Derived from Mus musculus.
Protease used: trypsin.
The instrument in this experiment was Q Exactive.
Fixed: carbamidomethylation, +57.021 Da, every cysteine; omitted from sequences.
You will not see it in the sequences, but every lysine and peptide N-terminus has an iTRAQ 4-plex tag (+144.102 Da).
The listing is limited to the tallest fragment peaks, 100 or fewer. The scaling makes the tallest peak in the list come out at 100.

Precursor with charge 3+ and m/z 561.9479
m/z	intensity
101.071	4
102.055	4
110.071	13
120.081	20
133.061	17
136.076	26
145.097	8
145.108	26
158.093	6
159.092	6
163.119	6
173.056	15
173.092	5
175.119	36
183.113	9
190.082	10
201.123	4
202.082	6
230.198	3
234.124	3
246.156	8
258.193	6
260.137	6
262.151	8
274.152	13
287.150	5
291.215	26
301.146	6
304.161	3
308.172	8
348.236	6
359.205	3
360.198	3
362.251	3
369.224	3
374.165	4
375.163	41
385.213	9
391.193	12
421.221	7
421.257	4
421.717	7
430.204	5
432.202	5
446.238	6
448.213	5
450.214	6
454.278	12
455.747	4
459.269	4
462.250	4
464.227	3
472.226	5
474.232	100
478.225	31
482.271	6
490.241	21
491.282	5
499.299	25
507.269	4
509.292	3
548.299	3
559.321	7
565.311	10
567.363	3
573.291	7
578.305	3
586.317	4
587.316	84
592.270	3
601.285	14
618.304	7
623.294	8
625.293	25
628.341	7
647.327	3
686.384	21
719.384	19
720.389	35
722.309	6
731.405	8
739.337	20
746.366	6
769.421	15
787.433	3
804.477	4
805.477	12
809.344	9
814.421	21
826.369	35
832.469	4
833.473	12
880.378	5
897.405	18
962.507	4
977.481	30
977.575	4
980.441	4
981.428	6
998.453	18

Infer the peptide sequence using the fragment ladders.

The 3+ precursor at m/z 561.9479 corresponds to a neutral mass of 1682.822 Da.

y ladder as read from the C-terminus, with water plus a proton (19.018) as the base:
y1 175.119: +156.101 = R
y2 304.161: +129.042 = E
y3 391.193: +87.032 = S
y4 478.225: +87.032 = S
y5 625.293: +147.068 = F
y6 739.337: +114.044 = N
y7 826.369: +87.032 = S
y8 897.405: +71.036 = A
y9 998.453: +101.048 = T
From the last y ion up to MH+: 685.38 = a gap, left open

Take a proton (1.007) as the start and read the b series from the N-terminus:
b1 260.137: +259.130 = D with the terminal +144.10
b2 375.163: +115.026 = D
b3 474.232: +99.069 = V
b4 587.316: +113.084 = L/I
b5 686.384: +99.068 = V
b6 787.433: +101.049 = T

The peptide assignment is DDVIVTASNFSSER, for which the calculated mass is 1682.823 Da. Note that the steps do not separate L from I.

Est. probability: 0.99
Ions assigned: y1 at 175.119, y2 at 304.161, y3 at 391.193, y4 at 478.225, y5 at 625.293, y6 at 739.337, y7 at 826.369, y8 at 897.405, y9 at 998.453, b1 at 260.137, b2 at 375.163, b3 at 474.232, b4 at 587.316, b5 at 686.384, b6 at 787.433, y1-NH3 at 158.093, y3-NH3 at 374.165, y6-NH3 at 722.309, y7-NH3 at 809.344, y8-NH3 at 880.378, y9-H2O at 980.441, y9-NH3 at 981.428, b6-H2O at 769.421, a3 at 446.238, a4 at 559.321, int(TA-CO) at 145.097, int(TA) at 173.092, int(VT-H2O) at 183.113, int(VT) at 201.123, int(SN) at 202.082, Imm-E at 102.055, Imm-F at 120.081, tag ion at 145.108